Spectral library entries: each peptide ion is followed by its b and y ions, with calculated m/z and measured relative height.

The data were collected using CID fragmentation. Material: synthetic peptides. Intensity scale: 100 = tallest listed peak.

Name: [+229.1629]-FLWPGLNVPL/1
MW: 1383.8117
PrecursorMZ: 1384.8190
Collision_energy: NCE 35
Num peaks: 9
490.3227 6 b2
676.4020 23 b3
709.4243 9 y7
830.4763 3 b5
895.5036 4 y8
943.5603 8 b6
1057.6033 25 b7
1156.6716 100 b8
1253.7244 28 b9

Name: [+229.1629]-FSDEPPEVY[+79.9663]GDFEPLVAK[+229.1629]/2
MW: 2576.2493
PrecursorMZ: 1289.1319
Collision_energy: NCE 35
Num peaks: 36
376.2757 10 y1
377.2386 4 b1
447.3128 17 y2
464.2707 8 b2
546.3813 10 y3
579.2976 100 b3
659.4653 2 y4
708.3402 93 b4
756.5181 67 y5
773.8914 1 y11^2
805.3929 6 b5
838.4127 4 y12^2
885.5607 11 y6
886.9391 4 y13^2
902.4457 2 b6
935.4655 16 y14^2
999.9868 4 y15^2
1031.4883 28 b7
1032.6292 74 y7
1057.5002 2 y16^2
1101.0162 5 y17^2
1130.5568 23 b8
1147.6560 9 y8
1204.6775 27 y9
1373.5864 12 b9
1430.6078 7 b10
1447.7072 20 y10
1545.6348 39 b11
1546.7756 31 y11
1675.8181 3 y12
1692.7032 6 b12
1772.8710 33 y13
1821.7458 33 b13
1869.9237 69 y14
1918.7986 4 b14
1998.9663 3 y15

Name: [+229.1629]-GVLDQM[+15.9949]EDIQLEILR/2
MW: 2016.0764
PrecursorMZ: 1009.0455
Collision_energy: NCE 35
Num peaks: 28
287.1917 3 b1
386.2601 15 b2
401.2871 9 y3
499.3441 15 b3
500.2953 3 y8^2
530.3297 4 y4
614.3711 100 b4
643.4138 6 y5
742.4297 15 b5
759.8771 1 y12^2
771.4723 8 y6
884.5564 89 y7
889.4651 3 b6
999.5833 2 y8
1018.5077 5 b7
1128.6259 11 y9
1133.5345 36 b8
1246.6187 9 b9
1275.6613 4 y10
1374.6772 5 b10
1403.7198 22 y11
1487.7614 3 b11
1518.7468 8 y12
1616.8040 8 b12
1631.8309 5 y13
1729.8879 2 b13
1730.8993 2 y14
1842.9720 5 b14

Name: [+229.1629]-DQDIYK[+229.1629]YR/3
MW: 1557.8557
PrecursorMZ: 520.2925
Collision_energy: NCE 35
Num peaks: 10
175.1190 1 y1
345.1971 5 b1
429.7554 2 y4^2
473.2557 1 b2
486.2974 100 y5^2
588.2827 37 b3
607.8402 12 y7^2
611.3476 5 b6^2
692.8793 8 b7^2
701.3668 18 b4

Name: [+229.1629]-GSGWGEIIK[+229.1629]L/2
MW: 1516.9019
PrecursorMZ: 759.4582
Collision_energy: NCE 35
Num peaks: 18
287.1917 3 b1
374.2237 4 b2
431.2452 6 b3
489.3598 22 y2
572.8500 1 y8^2
602.4438 17 y3
617.3245 11 b4
674.3459 6 b5
693.9109 100 b9^2
715.5280 20 y4
803.3885 23 b6
844.5705 4 y5
901.5920 18 y6
916.4726 19 b7
1029.5566 18 b8
1087.6713 5 y7
1144.6927 6 y8
1231.7247 6 y9

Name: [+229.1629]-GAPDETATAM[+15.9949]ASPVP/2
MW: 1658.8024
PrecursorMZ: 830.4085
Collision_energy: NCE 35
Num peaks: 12
312.1918 11 y3
399.2238 11 y4
688.3334 11 y7
699.3511 16 b5
789.3811 16 y8
800.3987 26 b6
871.4359 21 b7
972.4836 16 b8
1043.5206 32 b9
1190.5560 16 b10
1261.5931 26 b11
1348.6252 100 b12

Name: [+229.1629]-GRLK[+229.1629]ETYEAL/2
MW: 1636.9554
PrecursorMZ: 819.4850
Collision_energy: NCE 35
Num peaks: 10
443.2928 3 b2
521.8423 15 b5^2
572.3661 4 b6^2
653.8978 10 b7^2
718.4191 100 b8^2
753.9377 45 b9^2
1042.6774 1 b5
1082.5931 2 y7
1195.6771 3 y8
1306.7883 1 b7

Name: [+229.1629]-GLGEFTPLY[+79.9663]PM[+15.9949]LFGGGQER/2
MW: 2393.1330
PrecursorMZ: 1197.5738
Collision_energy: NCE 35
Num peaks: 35
400.2757 6 b2
432.2201 1 y3
457.2972 10 b3
489.2416 4 y4
546.2631 4 y5
586.3398 36 b4
603.2845 16 y6
675.7811 1 y11^2
732.3231 2 y12^2
733.4082 49 b5
750.3529 18 y7
831.3733 1 y14^2
834.4559 86 b6
863.4370 13 y8
904.9075 4 y15^2
931.5087 1 b7
969.4288 2 y16^2
1010.4724 4 y9
1044.5928 38 b8
1054.4816 4 y18^2
1107.5251 100 y10
1287.6223 51 b9
1350.5548 11 y11
1384.6752 3 b10
1463.6389 7 y12
1531.7106 3 b11
1560.6917 56 y13
1644.7946 12 b12
1661.7394 18 y14
1791.8630 10 b13
1808.8077 7 y15
1848.8845 3 b14
1905.9059 3 b15
1937.8503 1 y16
1994.8718 2 y17

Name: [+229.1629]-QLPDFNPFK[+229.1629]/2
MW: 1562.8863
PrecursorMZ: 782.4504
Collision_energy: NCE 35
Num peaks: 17
358.2288 45 b1
376.2757 14 y1
471.3128 45 b2
523.3442 4 y2
568.3656 1 b3
603.8397 4 y8^2
620.3969 52 y3
683.3926 57 b4
734.4398 14 y4
830.4610 8 b5
881.5082 64 y5
944.5039 31 b6
996.5352 5 y6
1041.5566 1 b7
1093.5880 100 y7
1188.6251 7 b8
1206.6720 24 y8

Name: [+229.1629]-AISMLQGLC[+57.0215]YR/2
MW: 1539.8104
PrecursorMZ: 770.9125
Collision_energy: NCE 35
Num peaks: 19
301.2073 56 b1
338.1823 9 y2
414.2914 59 b2
498.2129 15 y3
501.3234 38 b3
611.2970 8 y4
632.3639 48 b4
668.3185 37 y5
745.4479 49 b5
796.3770 31 y6
873.5065 50 b6
909.4611 35 y7
930.5280 31 b7
1040.5016 25 y8
1043.6121 43 b8
1127.5336 100 y9
1203.6427 22 b9
1240.6177 62 y10
1366.7061 16 b10

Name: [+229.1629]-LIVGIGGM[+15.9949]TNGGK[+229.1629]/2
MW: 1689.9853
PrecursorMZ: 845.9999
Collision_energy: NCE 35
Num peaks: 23
343.2543 56 b1
376.2757 33 y1
433.2972 6 y2
456.3383 94 b2
490.3187 22 y3
555.4067 78 b3
604.3616 17 y4
612.4282 72 b4
618.3344 11 y11^2
705.4092 22 y5
725.5123 100 b5
782.5338 50 b6
839.5552 6 b7
909.4661 17 y7
966.4876 89 y8
986.5906 17 b8
1079.5717 17 y9
1087.6383 11 b9
1136.5931 61 y10
1201.6812 11 b10
1235.6615 50 y11
1315.7241 17 b12
1348.7456 22 y12

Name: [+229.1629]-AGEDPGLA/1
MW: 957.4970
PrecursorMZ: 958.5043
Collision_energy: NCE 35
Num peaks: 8
301.2073 3 b1
358.2288 3 b2
487.2714 17 b3
601.2828 2 y6
602.2983 100 b4
699.3511 1 b5
756.3726 7 b6
869.4566 21 b7

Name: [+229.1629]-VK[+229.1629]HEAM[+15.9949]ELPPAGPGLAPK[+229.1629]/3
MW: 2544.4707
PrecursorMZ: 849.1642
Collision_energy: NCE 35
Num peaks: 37
376.2757 6 y1
473.3285 22 y2
476.8026 3 b4^2
512.3212 2 b5^2
518.8213 4 y9^2
544.3656 10 y3
567.3477 100 y10^2
585.8389 4 b6^2
623.8896 2 y11^2
650.3602 26 b7^2
657.4497 2 y4
686.4965 1 b2
688.4109 2 y12^2
706.9022 85 b8^2
714.4711 3 y5
755.4286 17 b9^2
761.9286 2 y13^2
797.4472 2 y14^2
803.9550 3 b10^2
811.5239 18 y6
823.5554 1 b3
839.4736 10 b11^2
867.9843 10 b12^2
868.5453 18 y7
930.4980 2 y16^2
939.5825 3 y8
945.0214 3 b14^2
1001.5634 10 b15^2
1023.6351 2 b5
1036.6353 17 y9
1037.0820 14 b16^2
1109.1270 1 y17^2
1133.6880 42 y10
1246.7721 2 y11
1299.7131 3 b7
1412.7972 30 b8
1522.8501 1 y13

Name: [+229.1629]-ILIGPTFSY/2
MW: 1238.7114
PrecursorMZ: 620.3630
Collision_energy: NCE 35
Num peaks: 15
182.0812 5 y1
269.1132 32 y2
343.2543 11 b1
416.1816 11 y3
456.3383 18 b2
517.2293 2 y4
569.4224 100 b3
614.2820 3 y5
626.4438 8 b4
671.3035 88 y6
784.3876 15 y7
824.5443 23 b6
897.4716 12 y8
971.6127 65 b7
1058.6448 12 b8